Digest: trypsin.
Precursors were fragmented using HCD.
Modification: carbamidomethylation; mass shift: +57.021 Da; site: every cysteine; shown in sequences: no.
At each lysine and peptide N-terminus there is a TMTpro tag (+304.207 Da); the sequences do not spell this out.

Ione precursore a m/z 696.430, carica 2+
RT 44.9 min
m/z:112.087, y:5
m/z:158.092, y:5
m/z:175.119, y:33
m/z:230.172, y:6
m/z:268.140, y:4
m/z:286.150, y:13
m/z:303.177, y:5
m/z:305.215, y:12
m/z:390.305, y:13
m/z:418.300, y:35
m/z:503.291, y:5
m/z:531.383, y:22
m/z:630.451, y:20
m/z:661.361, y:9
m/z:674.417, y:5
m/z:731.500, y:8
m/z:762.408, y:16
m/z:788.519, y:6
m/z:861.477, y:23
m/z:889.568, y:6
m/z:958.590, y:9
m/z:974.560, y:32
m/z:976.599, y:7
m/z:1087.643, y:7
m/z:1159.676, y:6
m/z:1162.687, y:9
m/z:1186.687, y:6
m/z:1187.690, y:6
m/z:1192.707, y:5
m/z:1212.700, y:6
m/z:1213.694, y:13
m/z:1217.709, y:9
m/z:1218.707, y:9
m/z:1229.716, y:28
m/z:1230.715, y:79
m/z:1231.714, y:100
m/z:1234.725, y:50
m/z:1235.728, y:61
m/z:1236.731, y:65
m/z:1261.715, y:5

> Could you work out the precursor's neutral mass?
Taking the proton mass 1.00728 off the m/z and then multiplying by 2 gives 1390.845 Da.

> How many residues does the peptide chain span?
Residues: 10.

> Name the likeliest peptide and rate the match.
LIVTGTSIQR
Reliability: secure

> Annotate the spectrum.
y1	175.119
y2	303.177
y4	503.291
y6	661.361
y7	762.408
y8	861.477
y9	974.560
b1	418.300
b2	531.383
b3	630.451
b4	731.500
b5	788.519
b6	889.568
b7	976.599
y1-NH3	158.092
y2-NH3	286.150
b7-H2O	958.590
a1	390.305
immonium R-NH3	112.087
whole tag	305.215

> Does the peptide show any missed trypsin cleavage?
It has none.